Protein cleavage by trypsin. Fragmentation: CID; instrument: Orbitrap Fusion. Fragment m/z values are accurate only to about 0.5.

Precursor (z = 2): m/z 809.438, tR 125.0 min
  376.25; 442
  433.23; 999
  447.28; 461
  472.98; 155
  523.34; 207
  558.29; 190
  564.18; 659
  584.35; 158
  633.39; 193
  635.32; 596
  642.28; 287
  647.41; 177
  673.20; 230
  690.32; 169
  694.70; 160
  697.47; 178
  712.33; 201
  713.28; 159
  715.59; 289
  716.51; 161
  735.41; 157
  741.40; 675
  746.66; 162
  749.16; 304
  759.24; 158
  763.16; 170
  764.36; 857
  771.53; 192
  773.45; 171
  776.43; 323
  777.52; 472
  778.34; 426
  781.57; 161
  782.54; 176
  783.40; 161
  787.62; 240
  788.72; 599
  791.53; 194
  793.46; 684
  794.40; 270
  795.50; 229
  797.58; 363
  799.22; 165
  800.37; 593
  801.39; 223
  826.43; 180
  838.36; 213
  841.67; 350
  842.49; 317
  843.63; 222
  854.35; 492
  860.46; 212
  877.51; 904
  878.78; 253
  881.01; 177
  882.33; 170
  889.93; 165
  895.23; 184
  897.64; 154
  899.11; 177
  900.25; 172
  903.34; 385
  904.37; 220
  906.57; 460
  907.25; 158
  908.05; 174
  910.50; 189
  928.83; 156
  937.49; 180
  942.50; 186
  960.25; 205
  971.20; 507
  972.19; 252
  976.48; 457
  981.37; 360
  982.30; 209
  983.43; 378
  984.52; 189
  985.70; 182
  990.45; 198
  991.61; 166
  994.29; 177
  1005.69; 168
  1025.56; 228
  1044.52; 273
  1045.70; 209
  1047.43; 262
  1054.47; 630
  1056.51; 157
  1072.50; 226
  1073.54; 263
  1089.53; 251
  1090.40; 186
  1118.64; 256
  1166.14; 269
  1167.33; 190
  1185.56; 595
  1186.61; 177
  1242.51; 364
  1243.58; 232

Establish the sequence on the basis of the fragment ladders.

Precursor at m/z 809.438 and 2+, hence neutral mass 1616.861 Da.

y series (read from the C-terminus; start 19.018, water plus a proton):
y1 376.25: +357.23 = K(+229.16)
y2 433.23: +56.98 = G
y3 564.18: +130.95 = M
y4 635.32: +71.14 = A
y5 764.36: +129.04 = E
y6 877.51: +113.15 = L/I
y7 976.48: +98.97 = V
y9 1118.64: +142.16 = perhaps A + A
From the final y ion to the full peptide (MH+): 499.23 = a gap (residues unknown)

b series read N-terminus first; origin at a proton (1.007):
b 642.28: +641.27 = a gap (residues unknown)
b 741.40: +99.12 = V
b 854.35: +112.95 = L/I
b 983.43: +129.08 = E
b 1054.47: +71.04 = A
b 1185.56: +131.09 = M
b 1242.51: +56.95 = G
MH+ minus water minus the last b ion: 357.35 = K(+229.16)

From these steps alone: <gap 499.23><gap 142.16>VLEAMGK[TMT6plex]. Mass does not tell L from I, so L stands for either.

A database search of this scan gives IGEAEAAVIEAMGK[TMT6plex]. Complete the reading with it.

IGEAE weighs 499.228, for the gap of 499.23.
AA weighs 142.074, for the gap of 142.16.
Calculated mass 1616.865 Da; observed 1616.861 Da.

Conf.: 0.99
Marked peaks:
- 376.25: y1
- 433.23: y2
- 564.18: y3
- 635.32: y4
- 642.28: b7
- 741.40: b8
- 764.36: y5
- 800.37: prec-H2O^2+
- 854.35: b9
- 860.46: y6-NH3
- 877.51: y6
- 976.48: y7
- 983.43: b10
- 984.52: b10 isotope
- 1054.47: b11
- 1118.64: y9
- 1185.56: b12
- 1186.61: b12 isotope
- 1242.51: b13
- 1243.58: b13 isotope